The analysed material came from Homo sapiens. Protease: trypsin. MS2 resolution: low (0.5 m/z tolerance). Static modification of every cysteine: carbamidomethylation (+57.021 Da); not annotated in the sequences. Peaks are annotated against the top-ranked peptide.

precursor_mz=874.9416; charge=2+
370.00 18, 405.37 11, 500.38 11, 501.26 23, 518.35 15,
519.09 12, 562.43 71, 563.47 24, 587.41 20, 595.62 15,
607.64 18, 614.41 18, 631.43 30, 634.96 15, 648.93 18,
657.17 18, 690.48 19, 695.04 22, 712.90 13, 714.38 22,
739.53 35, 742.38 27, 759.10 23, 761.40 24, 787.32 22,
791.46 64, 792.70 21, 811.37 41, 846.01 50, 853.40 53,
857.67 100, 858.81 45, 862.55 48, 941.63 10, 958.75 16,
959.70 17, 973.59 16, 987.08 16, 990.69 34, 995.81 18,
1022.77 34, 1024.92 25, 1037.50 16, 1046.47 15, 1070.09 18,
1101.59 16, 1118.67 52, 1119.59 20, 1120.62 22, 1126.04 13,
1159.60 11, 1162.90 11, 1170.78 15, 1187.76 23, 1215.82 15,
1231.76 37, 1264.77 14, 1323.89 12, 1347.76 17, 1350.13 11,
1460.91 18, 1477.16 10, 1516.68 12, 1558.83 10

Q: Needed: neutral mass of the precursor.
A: With 1.00728 as the proton mass, (m/z − 1.00728) × 2 = 1747.869 Da.

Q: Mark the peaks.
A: 562.43 = y4, 791.46 = y6, 1118.67 = y9, 862.55 = y7, 1231.76 = y10, 990.69 = y8, 631.43 = b5, 563.47 = y4 isotope, 1187.76 = b10, 1119.59 = y9 isotope, 690.48 = y5, 1460.91 = b12, 1347.76 = b11, 973.59 = y8-NH3, 1101.59 = y9-NH3, 958.75 = b8, 518.35 = b4, 1170.78 = b10-NH3, 500.38 = b4-H2O, 405.37 = b3, 941.63 = b8-NH3, 1558.83 = y13

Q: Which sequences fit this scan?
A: W[Trp->Kynurenin]DVLIQQATQCLNR (confidence 90%)

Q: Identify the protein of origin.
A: Heterogeneous nuclear ribonucleoprotein U-like protein 1 (HNRNPUL1, Q9BUJ2), residues 477 to 490.